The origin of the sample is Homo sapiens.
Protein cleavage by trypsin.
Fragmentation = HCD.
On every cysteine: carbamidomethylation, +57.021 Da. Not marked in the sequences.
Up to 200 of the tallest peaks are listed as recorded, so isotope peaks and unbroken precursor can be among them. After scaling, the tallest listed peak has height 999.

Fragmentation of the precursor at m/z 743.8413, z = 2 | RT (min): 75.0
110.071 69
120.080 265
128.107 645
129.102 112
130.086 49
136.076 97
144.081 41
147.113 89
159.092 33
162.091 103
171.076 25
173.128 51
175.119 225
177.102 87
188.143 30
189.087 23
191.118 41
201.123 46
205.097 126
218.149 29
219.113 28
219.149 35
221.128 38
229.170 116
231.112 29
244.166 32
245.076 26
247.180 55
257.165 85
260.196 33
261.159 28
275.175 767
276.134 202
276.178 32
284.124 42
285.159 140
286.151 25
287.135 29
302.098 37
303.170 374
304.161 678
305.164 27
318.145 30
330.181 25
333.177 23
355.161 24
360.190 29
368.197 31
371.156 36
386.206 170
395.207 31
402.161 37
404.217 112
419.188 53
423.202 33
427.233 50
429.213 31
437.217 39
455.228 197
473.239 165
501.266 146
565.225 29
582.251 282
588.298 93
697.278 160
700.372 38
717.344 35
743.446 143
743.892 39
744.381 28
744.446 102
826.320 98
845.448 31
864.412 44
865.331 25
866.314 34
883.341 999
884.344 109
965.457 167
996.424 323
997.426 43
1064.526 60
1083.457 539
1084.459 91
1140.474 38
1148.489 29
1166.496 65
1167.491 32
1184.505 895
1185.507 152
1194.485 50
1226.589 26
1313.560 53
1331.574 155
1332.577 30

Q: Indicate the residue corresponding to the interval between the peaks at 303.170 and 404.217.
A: For a gap of 101.047, the match is threonine (T), with residue mass 101.048.

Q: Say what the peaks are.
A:
883.34: y7
1184.51: y10
275.18: a2
304.16: y2
128.11: a1
1083.46: y9
303.17: b2
996.42: y8
582.25: y4
120.08: F immonium
175.12: y1
386.21: b3-H2O
473.24: b4-H2O
697.28: y5
1331.57: y11
1185.51: y10 M+1
285.16: b2-H2O
404.22: b3
884.34: y7 M+1
826.32: y6
136.08: Y immonium
1084.46: y9 M+1
1166.50: y10-H2O
419.19: y3
1313.56: y11-H2O
173.13: internal SI-CO
201.12: internal SI
997.43: y8 M+1
302.10: internal GED
402.16: y3-NH3
866.31: y7-NH3
276.18: a2 M+1
1167.49: y10-H2O M+1
1332.58: y11 M+1
565.23: y4-NH3
287.14: y2-NH3
305.16: y2 M+1
245.08: internal ED
171.08: internal TS-H2O
286.15: y2-H2O
865.33: y7-H2O
189.09: internal TS

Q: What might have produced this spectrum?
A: [+42.0106]-IFTSIGEDYDER
Confidence: very high